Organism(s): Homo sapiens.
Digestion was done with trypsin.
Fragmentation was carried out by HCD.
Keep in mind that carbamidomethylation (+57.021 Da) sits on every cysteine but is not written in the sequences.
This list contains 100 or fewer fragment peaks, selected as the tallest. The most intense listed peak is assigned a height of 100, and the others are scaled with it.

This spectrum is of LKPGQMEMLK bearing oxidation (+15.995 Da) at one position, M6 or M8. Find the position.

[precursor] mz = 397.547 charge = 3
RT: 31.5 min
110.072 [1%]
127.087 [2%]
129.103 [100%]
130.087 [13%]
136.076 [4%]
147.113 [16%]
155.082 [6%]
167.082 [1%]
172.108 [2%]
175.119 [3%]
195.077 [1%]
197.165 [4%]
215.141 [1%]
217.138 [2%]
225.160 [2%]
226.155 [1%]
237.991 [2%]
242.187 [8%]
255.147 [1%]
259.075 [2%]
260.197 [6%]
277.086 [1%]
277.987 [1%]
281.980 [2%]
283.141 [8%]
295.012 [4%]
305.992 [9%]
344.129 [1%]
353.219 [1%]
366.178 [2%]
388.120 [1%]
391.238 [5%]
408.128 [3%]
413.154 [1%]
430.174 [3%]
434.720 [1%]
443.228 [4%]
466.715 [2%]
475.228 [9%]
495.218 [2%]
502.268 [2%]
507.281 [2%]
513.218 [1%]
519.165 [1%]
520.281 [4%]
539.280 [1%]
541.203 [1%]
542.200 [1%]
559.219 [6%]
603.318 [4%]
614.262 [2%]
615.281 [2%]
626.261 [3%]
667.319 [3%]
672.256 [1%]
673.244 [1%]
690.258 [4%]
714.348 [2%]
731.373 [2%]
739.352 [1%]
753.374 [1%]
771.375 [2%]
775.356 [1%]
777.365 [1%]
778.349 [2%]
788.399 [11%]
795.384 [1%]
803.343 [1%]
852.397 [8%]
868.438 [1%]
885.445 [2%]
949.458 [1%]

M6, not M8, is consistent with y3 at 391.238 and y4 at 520.281. It sits on M6: LKPGQM[Oxidation]EMLK.

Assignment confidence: 0.99
Peak labels: y1-H2O 129.103, y1 147.113, y1-NH3 130.087, y7-CH4SO 788.399, y8^2 475.228, y7 852.397, b2 242.187, internal PGQ 283.141, y2 260.197, internal PGQM[Oxidation]E 559.219, y3 391.238, internal PGQM[Oxidation]EM 690.258, y8-CH4SO^2 443.228, y4 520.281, y5-CH4SO 603.318, y5 667.319, internal PGQM[Oxidation] 430.174, internal M[Oxidation]EM 408.128, b2-NH3 225.160, y6-CH4SO 731.373, y9-CH4SO^2 507.281, y4-H2O 502.268, y8-NH3^2 466.715, y6-NH3 778.349, y9^2 539.280, y8 949.458, y6-H2O 777.365